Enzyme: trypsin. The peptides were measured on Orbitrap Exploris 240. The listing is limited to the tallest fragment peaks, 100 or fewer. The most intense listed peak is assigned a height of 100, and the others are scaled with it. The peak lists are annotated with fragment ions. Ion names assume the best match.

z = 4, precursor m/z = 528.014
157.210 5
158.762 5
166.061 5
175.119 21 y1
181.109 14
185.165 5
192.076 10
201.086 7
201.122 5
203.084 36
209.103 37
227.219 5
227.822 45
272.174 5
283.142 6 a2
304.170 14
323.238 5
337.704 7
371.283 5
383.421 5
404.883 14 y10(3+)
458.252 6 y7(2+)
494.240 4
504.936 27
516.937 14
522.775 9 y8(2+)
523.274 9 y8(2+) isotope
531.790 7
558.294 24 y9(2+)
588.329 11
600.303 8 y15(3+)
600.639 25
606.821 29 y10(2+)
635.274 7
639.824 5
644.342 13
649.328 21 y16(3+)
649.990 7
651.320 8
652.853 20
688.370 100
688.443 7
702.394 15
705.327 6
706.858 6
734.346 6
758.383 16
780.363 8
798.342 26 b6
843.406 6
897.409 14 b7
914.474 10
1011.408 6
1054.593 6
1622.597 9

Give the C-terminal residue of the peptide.
Arginine, i.e. R.

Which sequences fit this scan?
YFSREDVPAELVENERR
Est. probability: 99%

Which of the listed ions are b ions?
b6 and b7.

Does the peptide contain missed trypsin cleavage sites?
The enzyme failed to cut after R4 and R16, giving a count of 2.